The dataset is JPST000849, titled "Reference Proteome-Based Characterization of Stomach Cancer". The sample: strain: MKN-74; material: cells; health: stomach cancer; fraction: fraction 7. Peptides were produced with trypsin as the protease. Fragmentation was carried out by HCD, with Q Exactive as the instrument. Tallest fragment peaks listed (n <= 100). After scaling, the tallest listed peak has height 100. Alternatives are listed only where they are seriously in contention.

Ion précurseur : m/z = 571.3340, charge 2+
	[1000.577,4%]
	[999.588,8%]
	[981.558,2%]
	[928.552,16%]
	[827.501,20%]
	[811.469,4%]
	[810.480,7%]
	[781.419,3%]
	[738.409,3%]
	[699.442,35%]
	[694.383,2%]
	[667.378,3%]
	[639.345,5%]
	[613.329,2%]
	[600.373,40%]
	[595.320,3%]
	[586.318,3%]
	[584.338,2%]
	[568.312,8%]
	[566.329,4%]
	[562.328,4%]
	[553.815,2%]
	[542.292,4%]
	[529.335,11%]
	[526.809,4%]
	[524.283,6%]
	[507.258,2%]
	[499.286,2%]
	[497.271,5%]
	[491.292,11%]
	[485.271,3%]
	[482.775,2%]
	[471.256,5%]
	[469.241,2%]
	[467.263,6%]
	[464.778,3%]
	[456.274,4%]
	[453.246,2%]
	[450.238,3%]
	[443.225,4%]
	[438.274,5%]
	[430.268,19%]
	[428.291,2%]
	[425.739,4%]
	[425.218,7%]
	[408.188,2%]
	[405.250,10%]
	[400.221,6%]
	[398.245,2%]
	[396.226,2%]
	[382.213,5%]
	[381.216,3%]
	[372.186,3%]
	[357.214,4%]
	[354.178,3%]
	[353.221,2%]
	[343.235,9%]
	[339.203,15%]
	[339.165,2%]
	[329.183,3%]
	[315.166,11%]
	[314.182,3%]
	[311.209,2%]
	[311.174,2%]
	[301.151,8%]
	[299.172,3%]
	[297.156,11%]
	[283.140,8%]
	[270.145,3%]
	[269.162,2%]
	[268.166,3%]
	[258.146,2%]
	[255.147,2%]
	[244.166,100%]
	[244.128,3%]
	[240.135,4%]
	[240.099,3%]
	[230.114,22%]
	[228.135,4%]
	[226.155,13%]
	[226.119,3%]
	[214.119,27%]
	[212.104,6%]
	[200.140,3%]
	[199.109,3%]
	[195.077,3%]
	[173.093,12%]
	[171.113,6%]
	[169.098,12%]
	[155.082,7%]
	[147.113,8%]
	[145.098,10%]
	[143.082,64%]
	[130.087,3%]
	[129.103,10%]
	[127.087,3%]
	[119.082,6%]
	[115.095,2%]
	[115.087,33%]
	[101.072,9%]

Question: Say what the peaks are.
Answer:
ion	m/z
y2	244.17
b2	143.08
y6	600.37
y7	699.44
a2	115.09
b3	214.12
internal TQ	230.11
y8	827.50
y4	430.27
y9	928.55
y2-18	226.16
internal AT	173.09
b4	315.17
y5	529.34
y10-18^2	491.29
b4-18	297.16
internal AT-28	145.10
y1-18	129.10
y8-18^2	405.25
immonium Q	101.07
y3	343.24
y1	147.11
internal ATQ	301.15
internal ATQ-18	283.14
y10	999.59
b5-18	425.22
y8-17	810.48
internal AT-18	155.08
internal ATQV	400.22
internal TQ-18	212.10
b6-18	524.28
internal VA	171.11
internal QV	228.14
b6	542.29
internal AVS-18	240.14
precursor-18^2	562.33
b5	443.23
y11-18^2	526.81
internal VAVS	357.21
internal TQV	329.18
internal QVA	299.17
internal AAT	244.13
y1-17	130.09
internal QV-28	200.14
y9^2	464.78
b7-18	595.32
internal AAT-18	226.12
internal AATQ	372.19
b9-18	781.42
b7	613.33
internal AVS	258.15
internal TQV-18	311.17
b8-18	694.38

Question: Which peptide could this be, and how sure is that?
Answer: AAATQVAVSVPK (confidence 0.99)

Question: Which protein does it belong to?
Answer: Eukaryotic translation initiation factor 4 gamma 1 (EIF4G1, Q04637), residues 502 to 513.

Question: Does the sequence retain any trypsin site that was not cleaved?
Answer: Count: 0.

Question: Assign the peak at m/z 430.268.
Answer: The ion observed at m/z 430.268 is y4. It represents the last 4 residues (SVPK), charge 1+.